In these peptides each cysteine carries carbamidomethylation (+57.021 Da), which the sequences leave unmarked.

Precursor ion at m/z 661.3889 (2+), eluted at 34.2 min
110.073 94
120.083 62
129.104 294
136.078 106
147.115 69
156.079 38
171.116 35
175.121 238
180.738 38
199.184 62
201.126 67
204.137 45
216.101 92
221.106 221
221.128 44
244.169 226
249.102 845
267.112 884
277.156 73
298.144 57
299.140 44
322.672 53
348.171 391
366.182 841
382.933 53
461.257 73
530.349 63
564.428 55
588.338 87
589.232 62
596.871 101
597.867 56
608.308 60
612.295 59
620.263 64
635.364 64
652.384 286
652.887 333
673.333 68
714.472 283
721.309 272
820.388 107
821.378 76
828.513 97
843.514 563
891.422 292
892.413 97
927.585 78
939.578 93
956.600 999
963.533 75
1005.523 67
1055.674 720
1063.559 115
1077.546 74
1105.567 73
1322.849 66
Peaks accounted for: 147.115 y1 +K | 530.349 y4 +RRA | 714.472 y6 +AL | 843.514 y7 +E | 956.600 y8 +I | 1055.674 y9 +V | 596.871 y10^2 +H | 267.112 b2 +EH | 366.182 b3 +V | 608.308 b5 +IE | 588.338 b10^2 | 129.104 y1-H2O | 201.126 y2-NH3 | 939.578 y8-NH3 | 249.102 b2-H2O | 348.171 b3-H2O | 461.257 b4-H2O | 652.384 precursor-H2O^2 | 652.887 precursor-NH3^2 | 110.073 immonium H
Possible sequences:
* EHVIEALRRAK: strong, 90%
Calculated mass: 1320.7626 Da
Share of listed intensity explained: 68%
Bonds covered: 7 of 10
Measured neutral mass: 1320.763 Da

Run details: In terms of species, the sample is from Homo sapiens. Fragmented by HCD.